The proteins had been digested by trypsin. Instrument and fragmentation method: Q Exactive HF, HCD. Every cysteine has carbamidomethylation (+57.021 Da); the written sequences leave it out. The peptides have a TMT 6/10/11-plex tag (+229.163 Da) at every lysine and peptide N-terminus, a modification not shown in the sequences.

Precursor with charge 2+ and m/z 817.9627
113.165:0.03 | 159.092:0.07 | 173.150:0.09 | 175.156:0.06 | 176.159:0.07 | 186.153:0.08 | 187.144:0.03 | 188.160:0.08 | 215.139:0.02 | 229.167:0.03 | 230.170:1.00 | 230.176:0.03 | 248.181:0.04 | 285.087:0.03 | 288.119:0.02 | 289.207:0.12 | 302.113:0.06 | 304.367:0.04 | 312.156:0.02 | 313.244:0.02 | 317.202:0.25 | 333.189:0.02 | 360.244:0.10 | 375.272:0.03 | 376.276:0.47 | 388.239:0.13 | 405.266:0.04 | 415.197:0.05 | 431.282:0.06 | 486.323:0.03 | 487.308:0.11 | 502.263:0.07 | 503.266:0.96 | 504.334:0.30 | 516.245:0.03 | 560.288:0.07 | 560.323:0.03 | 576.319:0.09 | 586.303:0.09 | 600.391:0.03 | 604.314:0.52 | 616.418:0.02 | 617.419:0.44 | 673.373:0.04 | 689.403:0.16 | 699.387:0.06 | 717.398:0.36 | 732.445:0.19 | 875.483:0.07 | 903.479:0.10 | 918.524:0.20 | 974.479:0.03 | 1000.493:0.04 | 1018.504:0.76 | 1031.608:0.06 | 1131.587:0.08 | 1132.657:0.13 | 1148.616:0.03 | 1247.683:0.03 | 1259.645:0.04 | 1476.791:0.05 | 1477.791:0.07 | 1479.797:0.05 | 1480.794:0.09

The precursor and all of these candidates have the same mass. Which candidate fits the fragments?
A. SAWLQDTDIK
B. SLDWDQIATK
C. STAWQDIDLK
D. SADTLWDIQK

D
The counts of b and y ions that match are 5 for A, 4 for B, 3 for C and 17 for D.

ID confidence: confident
Ion assignments: 159.092 Imm-W, 187.144 int. TL-CO, 215.139 int. TL, 230.170 intact tag, 288.119 int. ADT, 289.207 a1, 302.113 int. WD, 317.202 b1, 360.244 a2, 376.276 y1, 388.239 b2, 415.197 int. LWD, 486.323 y2-H2O, 487.308 y2-NH3, 503.266 b3, 504.334 y2, 516.245 int. DTLW, 576.319 a4, 586.303 b4-H2O, 600.391 y3-NH3, 604.314 b4, 617.419 y3, 689.403 a5, 699.387 b5-H2O, 717.398 b5, 732.445 y4, 875.483 a6, 903.479 b6, 918.524 y5, 1000.493 b7-H2O, 1018.504 b7, 1031.608 y6, 1131.587 b8, 1132.657 y7, 1247.683 y8, 1259.645 b9